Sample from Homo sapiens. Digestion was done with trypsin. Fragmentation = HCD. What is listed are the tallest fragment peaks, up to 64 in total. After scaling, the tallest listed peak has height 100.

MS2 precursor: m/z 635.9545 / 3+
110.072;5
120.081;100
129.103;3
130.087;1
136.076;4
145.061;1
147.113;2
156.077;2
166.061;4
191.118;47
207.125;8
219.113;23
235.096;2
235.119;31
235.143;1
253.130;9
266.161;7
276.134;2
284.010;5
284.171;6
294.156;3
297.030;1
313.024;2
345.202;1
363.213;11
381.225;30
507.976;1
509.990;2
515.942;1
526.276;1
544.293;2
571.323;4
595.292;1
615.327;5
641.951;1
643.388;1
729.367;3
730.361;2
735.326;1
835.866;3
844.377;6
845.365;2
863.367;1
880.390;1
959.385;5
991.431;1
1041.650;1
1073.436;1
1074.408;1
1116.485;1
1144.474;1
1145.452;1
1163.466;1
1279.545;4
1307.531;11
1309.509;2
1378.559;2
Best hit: FAGSGNEENRN[+0.9840]NAYPHK - doubtful; alternatively FAGSGNEEN[+0.9840]RNNAYPHK - doubtful; alternatively FAGSGN[+0.9840]EENRNNAYPHK - doubtful; alternatively FAGSGNEENRNN[+0.9840]AYPHK - doubtful
Protein match: NHL repeat-containing protein 2 (NHLRC2, Q8NBF2)
Identified fragments (first sequence):
* 120.081 = imm F
* 191.118 = y3²⁺
* 235.119 = int PH
* 381.225 = y3
* 219.113 = b2
* 363.213 = y3-H2O
* 207.125 = int PH-CO
* 266.161 = y2-H2O
* 284.171 = y2
* 844.377 = y15²⁺
* 110.072 = imm H
* 615.327 = y5
* 136.076 = imm Y
* 835.866 = y15-NH3²⁺
* 129.103 = y1-H2O
* 729.367 = y6
* 276.134 = b3
* 544.293 = y4
* 147.113 = y1
* 526.276 = y4-H2O
* 735.326 = y12-NH3²⁺
* 130.087 = y1-NH3
* 145.061 = int GS